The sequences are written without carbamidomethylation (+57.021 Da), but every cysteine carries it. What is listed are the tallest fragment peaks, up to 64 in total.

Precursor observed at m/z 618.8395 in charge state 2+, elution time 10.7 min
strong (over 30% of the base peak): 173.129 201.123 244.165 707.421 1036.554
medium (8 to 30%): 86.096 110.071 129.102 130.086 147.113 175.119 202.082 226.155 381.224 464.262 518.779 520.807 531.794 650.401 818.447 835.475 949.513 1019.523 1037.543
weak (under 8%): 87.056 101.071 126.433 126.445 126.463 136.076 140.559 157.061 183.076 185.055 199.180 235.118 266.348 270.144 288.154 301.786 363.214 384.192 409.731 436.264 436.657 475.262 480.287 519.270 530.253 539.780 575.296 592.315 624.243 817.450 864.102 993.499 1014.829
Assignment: SLSNQGGLVHPK (99%)
Modified residues: none; Monoisotopic mass: 1235.6622 Da; Mass error: +1.8 ppm; Bonds covered: 9 of 11; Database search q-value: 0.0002; Protein: Eukaryotic translation initiation factor 6 (spd3, A0A8S8ZJT0); Organism: Sordaria macrospora; Specificity: one end was not made by the enzyme; Order not shown by the fragments: S1-L2, G7-L8
Annotated peaks: 147.113 (y1 +K), 244.165 (y2 +P), 381.224 (y3 +H), 480.287 (y4 +V), 650.401 (y6 +GL), 707.421 (y7 +G), 835.475 (y8 +Q), 949.513 (y9 +N), 475.262 (y9²⁺), 1036.554 (y10 +S), 518.779 (y10²⁺), 201.123 (b2 +SL), 288.154 (b3 +S), 530.253 (b5 +NQ), 993.499 (b10), 129.102 (y1-H2O), 130.086 (y1-NH3), 226.155 (y2-H2O), 363.214 (y3-H2O), 818.447 (y8-NH3), 409.731 (y8-NH3²⁺), 1019.523 (y10-NH3), 270.144 (b3-H2O), 384.192 (b4-H2O), 173.129 (a2), 202.082 (int SN), 235.118 (int HP), 86.096 (imm L/I), 87.056 (imm N), 101.071 (imm Q), 110.071 (imm H)

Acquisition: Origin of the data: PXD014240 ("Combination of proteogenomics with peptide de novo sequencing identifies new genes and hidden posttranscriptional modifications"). Sample organism: Sordaria macrospora. Conditions of this sample: strain: R19027 (wild type); genotype: wild type; genome: PRJNA391581; material: mycelium; time: 7 days; medium: BMM liquid medium; method: trypsin digestion, pH 8. Proteolysis was carried out with trypsin.